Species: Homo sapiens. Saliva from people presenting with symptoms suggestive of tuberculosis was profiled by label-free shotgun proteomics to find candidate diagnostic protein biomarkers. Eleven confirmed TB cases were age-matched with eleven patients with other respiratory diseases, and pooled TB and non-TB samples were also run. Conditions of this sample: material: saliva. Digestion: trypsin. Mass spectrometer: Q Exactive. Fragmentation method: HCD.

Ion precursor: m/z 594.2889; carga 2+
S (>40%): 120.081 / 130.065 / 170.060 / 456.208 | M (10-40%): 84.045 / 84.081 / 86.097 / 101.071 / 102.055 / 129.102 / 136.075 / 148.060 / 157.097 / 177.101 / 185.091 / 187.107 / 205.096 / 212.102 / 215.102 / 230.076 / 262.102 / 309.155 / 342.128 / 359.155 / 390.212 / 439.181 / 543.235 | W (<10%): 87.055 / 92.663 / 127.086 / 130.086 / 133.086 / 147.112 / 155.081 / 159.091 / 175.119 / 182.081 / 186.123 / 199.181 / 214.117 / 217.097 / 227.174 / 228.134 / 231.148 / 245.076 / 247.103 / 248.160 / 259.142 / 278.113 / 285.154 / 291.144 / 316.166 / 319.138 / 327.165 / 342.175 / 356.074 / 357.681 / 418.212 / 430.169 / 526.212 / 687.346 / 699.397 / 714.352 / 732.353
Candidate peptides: {"GFGGVQVSPPNE": "confident"}
Modified residues: none
Calculated monoisotopic mass: 1186.5619 Da
Precursor error: +1.2 ppm
Matched intensity: 46%
Bonds covered: 8 of 11
Stretches of unproven order: G1-F2, Q6-V7
Ions assigned: {"Imm-E-H2O": 84.045, "Imm-N": 87.055, "Imm-Q": 101.071, "Imm-E": 102.055, "Imm-F": 120.081, "y1": 148.060, "a2": 177.101, "b2": 205.096, "GGV internal": 214.117, "y2-NH3": 245.076, "y2": 262.102, "GVQ internal": 285.154, "a4": 291.144, "PPN internal": 309.155, "b4": 319.138, "y3-NH3": 342.128, "GGVQ internal": 342.175, "y3": 359.155, "a5": 390.212, "b5": 418.212, "y4-NH3": 439.181, "y4": 456.208, "y5-NH3": 526.212, "y5": 543.235, "b8-H2O": 714.352}